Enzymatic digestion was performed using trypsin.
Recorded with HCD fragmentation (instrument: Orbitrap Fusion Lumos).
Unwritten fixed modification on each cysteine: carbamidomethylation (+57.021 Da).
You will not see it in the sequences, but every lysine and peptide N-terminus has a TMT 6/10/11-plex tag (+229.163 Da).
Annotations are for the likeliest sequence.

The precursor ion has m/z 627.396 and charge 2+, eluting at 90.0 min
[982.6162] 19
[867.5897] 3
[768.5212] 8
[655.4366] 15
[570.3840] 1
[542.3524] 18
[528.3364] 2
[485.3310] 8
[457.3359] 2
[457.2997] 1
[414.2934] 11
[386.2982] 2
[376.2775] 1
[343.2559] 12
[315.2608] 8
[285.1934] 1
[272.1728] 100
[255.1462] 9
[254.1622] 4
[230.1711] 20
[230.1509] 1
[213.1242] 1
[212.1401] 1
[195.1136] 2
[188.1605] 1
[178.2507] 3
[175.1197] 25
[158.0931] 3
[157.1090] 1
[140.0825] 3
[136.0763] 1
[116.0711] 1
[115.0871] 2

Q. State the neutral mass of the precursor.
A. 1252.777 Da [(m/z − 1.00728) × 2].

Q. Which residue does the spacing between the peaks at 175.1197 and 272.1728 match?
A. With a residue mass of 97.0528, proline (P) matches the gap of 97.0531.

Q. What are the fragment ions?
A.
mz,ion
175.1197,y1 +R
272.1728,y2 +P
343.2559,b1 +I
414.2934,b2 +A
485.3310,b3 +A
542.3524,b4 +G
655.4366,b5 +I
768.5212,b6 +I
867.5897,b7 +V
982.6162,b8 +D
157.1090,y1-H2O
158.0931,y1-NH3
254.1622,y2-H2O
255.1462,y2-NH3
315.2608,a1
386.2982,a2
457.3359,a3
230.1711,whole tag

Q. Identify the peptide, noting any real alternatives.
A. {"IAAGIIVDPR": "99%"}